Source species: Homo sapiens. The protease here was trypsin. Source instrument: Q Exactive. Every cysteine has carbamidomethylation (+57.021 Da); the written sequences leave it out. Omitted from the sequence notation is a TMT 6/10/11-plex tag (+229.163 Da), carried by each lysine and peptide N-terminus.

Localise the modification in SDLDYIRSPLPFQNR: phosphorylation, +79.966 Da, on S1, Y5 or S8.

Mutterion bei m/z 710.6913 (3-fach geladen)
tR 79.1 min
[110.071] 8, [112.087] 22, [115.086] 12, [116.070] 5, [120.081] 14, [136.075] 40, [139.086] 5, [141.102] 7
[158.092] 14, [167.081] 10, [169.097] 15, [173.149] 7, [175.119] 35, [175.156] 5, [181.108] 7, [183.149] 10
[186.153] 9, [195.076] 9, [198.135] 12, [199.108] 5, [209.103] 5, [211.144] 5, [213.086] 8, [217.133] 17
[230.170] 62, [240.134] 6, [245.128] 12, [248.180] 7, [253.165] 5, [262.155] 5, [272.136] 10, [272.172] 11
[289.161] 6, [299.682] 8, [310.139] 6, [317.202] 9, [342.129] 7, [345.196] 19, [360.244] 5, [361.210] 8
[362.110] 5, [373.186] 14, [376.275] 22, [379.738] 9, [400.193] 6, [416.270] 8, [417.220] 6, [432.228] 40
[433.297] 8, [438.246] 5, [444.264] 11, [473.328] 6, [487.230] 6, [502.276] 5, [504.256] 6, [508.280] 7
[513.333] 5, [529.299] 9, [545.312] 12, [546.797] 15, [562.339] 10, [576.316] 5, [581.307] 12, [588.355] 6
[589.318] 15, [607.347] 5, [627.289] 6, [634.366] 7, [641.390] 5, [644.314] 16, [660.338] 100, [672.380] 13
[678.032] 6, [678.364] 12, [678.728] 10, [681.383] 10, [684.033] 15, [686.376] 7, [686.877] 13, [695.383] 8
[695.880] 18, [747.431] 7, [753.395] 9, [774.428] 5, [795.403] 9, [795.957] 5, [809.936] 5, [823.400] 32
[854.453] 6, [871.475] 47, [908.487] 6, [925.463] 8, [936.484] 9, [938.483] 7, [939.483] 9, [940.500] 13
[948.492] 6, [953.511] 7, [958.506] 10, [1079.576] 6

Modification site S8, peptide SDLDYIRS[+79.9663]PLPFQNR. Compatible with b7++ at 546.797, b5 at 823.400 and b6 at 936.484: S8. Not compatible: Y5. The evidence from b2 at 432.228, b4 at 660.338 and b5 at 823.400 fits S8 and not S1.

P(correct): 0.99
Annotated peaks:
112.087  Imm-R-NH3
120.081  Imm-F
136.075  Imm-Y
158.092  y1-NH3
175.119  y1
230.170  whole tag
272.136  y2-NH3
289.161  y2
317.202  b1
373.186  internal PFQ
400.193  y3-NH3
417.220  y3
432.228  b2
487.230  internal PFQN
545.312  b3
546.797  b7++
581.307  b8-H3PO4++
644.314  y5-NH3
660.338  b4
678.032  p-H3PO4+++
678.364  p-H3PO4+++ M+1
686.376  b10-H3PO4++
686.877  y11-H3PO4++
774.428  y6
795.403  a5
823.400  b5
854.453  y7-NH3
871.475  y7
908.487  a6
936.484  b6
940.500  y8-H3PO4